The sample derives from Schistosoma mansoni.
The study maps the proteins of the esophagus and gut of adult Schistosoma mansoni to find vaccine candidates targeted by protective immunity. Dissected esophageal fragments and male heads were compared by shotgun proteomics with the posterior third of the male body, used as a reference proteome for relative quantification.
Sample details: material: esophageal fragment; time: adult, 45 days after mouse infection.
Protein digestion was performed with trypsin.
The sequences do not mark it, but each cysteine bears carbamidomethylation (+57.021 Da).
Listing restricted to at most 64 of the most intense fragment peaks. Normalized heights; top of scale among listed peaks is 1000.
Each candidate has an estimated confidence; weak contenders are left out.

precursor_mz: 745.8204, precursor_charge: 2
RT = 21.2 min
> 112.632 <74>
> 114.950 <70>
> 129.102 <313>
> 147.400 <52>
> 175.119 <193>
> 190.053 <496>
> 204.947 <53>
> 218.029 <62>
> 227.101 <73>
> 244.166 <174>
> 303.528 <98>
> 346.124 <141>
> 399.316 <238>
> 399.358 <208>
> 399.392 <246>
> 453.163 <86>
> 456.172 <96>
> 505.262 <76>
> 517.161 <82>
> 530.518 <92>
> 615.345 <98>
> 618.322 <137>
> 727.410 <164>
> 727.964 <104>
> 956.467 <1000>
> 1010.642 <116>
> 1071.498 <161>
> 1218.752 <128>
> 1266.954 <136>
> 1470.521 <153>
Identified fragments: 244.166 = y2 +PK; 615.345 = y5 +NEK; 956.467 = y8 +PED; 1071.498 = y9 +D; 190.053 = b1 +(ac)-M(ox); 129.102 = y1-H2O; 227.101 = b2-CH4SO; 517.161 = b4-H2O; 346.124 = internal TED; 456.172 = internal PEDN
Assignment: (ac)-M(ox)TEDPEDNEKPK, probable
Modified residues: acetylation on the N-terminus and oxidation on M1
Formula: C60H95N15O27S
Error: +1.3 ppm
Matched intensity: 51%
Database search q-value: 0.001
Species: Schistosoma mansoni
Neutral mass: 1489.626 Da